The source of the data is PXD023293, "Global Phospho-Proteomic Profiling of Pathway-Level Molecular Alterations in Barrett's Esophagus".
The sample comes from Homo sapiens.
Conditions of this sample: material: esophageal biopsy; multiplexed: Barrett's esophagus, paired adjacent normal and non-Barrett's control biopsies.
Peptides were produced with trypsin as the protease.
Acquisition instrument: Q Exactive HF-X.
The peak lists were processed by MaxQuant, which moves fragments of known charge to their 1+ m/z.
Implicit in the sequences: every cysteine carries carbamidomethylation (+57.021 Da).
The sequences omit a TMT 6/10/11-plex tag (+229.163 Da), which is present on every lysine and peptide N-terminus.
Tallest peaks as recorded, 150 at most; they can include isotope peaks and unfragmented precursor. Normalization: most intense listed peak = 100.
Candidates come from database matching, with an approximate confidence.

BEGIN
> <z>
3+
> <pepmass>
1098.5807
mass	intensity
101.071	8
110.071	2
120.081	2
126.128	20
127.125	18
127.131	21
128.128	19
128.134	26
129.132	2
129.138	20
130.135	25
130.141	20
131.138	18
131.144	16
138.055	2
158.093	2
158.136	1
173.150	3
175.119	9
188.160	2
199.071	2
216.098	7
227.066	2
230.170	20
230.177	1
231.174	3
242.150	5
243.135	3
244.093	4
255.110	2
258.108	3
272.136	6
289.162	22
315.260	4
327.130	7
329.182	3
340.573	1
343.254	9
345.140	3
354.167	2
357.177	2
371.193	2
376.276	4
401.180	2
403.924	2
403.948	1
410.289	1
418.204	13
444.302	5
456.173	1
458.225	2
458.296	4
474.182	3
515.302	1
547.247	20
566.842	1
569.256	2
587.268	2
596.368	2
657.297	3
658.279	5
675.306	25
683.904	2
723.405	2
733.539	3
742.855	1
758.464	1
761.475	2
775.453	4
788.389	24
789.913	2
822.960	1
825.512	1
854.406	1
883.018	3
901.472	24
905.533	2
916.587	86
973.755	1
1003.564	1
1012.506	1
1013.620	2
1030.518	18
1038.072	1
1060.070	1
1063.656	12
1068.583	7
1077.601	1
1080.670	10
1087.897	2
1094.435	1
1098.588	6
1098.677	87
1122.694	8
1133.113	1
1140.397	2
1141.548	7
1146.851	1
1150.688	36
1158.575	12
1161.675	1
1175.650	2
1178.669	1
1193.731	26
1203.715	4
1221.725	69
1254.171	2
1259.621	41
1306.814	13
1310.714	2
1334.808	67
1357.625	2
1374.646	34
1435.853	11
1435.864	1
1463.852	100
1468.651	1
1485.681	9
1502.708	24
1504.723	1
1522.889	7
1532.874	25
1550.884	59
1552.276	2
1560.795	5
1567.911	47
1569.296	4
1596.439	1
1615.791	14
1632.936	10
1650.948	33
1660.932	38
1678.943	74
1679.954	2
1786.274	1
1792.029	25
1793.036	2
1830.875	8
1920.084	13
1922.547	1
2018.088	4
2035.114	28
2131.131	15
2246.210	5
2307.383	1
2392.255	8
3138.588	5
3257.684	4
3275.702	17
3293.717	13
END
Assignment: LTKDFSALESQLQDTQELLQEENR (confidence 0.99)
Elemental formula: C136[13C]8H235N35[15N]2O50
Calculated mass: 3292.7193 Da
Error: +0.3 ppm
Explained intensity: 82%
Cleavages seen: 22 of 23
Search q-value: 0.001
Protein: Myosin-9 (MYH9, P35579)
Residues: 1299-1322
Organism: Homo sapiens
Measured neutral mass: 3292.720 Da
Peak assignments: 175.12 [y1]; 289.16 [y2]; 418.20 [y3]; 547.25 [y4]; 675.31 [y5]; 788.39 [y6]; 901.47 [y7]; 1030.52 [y8]; 1158.58 [y9]; 1259.62 [y10]; 1374.65 [y11]; 1502.71 [y12]; 1615.79 [y13]; 1830.88 [y15]; 343.25 [b1]; 444.30 [b2]; 916.59 [b4]; 1063.66 [b5]; 1150.69 [b6]; 1221.73 [b7]; 1334.81 [b8]; 1463.85 [b9]; 1550.88 [b10]; 1678.94 [b11]; 1792.03 [b12]; 1920.08 [b13]; 2035.11 [b14]; 1068.58 [b15²⁺]; 158.09 [y1-NH3]; 272.14 [y2-NH3]; 401.18 [y3-NH3]; 657.30 [y5-H2O]; 658.28 [y5-NH3]; 1012.51 [y8-H2O]; 1141.55 [y9-NH3]; 1357.63 [y11-NH3]; 1485.68 [y12-NH3]; 742.86 [y12-H2O²⁺]; 566.84 [b6-H2O²⁺]; 1203.72 [b7-H2O]; 1532.87 [b10-H2O]; 1660.93 [b11-H2O]; 2018.09 [b14-NH3]; 1060.07 [b15-NH3²⁺]; 2246.21 [b16-H2O]; 315.26 [a1]; 1122.69 [a6]; 1193.73 [a7]; 1306.81 [a8]; 1435.85 [a9]; 1522.89 [a10]; 1650.95 [a11]; 1098.59 [prec³⁺]; 3293.72 [prec]; 216.10 [internal SQ]; 242.15 [internal QL]; 243.14 [internal LE]; 244.09 [internal QD]; 258.11 [internal QE]; 327.13 [internal ESQ-H2O]; 329.18 [internal SQL]; 345.14 [internal ESQ]; 357.18 [internal LQD]; 371.19 [internal QEL]; 458.23 [internal LESQ]; 474.18 [internal DTQE]; 101.07 [Q immonium]; 120.08 [F immonium]; 230.17 [intact tag]; 126.13 [reporter]; 127.13 [reporter]; 127.13 [reporter]; 128.13 [reporter]; 128.13 [reporter]; 129.13 [reporter]; 129.14 [reporter]; 130.14 [reporter]; 130.14 [reporter]; 131.14 [reporter]; 131.14 [reporter]; 231.17 [intact tag iso1]; 1679.95 [b11 iso1]; 1793.04 [b12 iso1]